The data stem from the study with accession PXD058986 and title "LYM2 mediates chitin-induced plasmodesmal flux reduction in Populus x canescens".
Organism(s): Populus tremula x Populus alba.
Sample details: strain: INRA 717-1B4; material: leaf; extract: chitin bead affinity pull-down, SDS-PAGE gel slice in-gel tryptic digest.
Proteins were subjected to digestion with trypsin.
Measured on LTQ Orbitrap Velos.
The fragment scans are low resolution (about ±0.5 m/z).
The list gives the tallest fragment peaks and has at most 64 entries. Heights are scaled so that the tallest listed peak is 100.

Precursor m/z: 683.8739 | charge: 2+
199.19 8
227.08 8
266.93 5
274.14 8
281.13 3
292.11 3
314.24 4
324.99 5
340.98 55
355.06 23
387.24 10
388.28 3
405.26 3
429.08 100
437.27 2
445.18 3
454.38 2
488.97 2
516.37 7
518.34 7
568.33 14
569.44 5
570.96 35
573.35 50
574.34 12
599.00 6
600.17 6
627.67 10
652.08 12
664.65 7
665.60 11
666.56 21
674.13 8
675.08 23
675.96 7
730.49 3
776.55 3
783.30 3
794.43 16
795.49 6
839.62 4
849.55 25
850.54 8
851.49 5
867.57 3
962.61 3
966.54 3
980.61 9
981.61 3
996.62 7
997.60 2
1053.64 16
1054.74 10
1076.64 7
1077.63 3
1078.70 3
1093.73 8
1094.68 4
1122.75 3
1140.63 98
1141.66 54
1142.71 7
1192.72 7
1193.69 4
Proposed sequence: IISGM[+15.9949]YLGEIVR
P(correct): 50%
Other contenders: LISGM[+15.9949]YLGEIVR [50%]
The sequence fits with Ile and with Leu.
Neutral mass: 1365.733 Da
Peak identities for the first candidate:
199.19 8 a2
227.08 8 b2
266.93 5 none
274.14 8 y2
281.13 3 none
292.11 3 none
314.24 4 b3
324.99 5 none
340.98 55 none
355.06 23 none
387.24 10 y3
388.28 3 y3 M+1
405.26 3 none
429.08 100 none
437.27 2 none
445.18 3 none
454.38 2 none
488.97 2 none
516.37 7 y4
518.34 7 b5
568.33 14 none
569.44 5 none
570.96 35 y10^2+
573.35 50 y5
574.34 12 y5 M+1
599.00 6 none
600.17 6 none
627.67 10 y11^2+
652.08 12 none
664.65 7 none
665.60 11 none
666.56 21 none
674.13 8 none
675.08 23 precursor-H2O^2+
675.96 7 none
730.49 3 none
776.55 3 b7-H2O
783.30 3 none
794.43 16 b7
795.49 6 b7 M+1
839.62 4 none
849.55 25 y7
850.54 8 y7 M+1
851.49 5 b8
867.57 3 none
962.61 3 b9-H2O
966.54 3 none
980.61 9 b9
981.61 3 b9 M+1
996.62 7 y8
997.60 2 y8 M+1
1053.64 16 y9
1054.74 10 y9 M+1
1076.64 7 none
1077.63 3 none
1078.70 3 none
1093.73 8 b10
1094.68 4 b10 M+1
1122.75 3 none
1140.63 98 y10
1141.66 54 y10 M+1
1142.71 7 none
1192.72 7 b11
1193.69 4 b11 M+1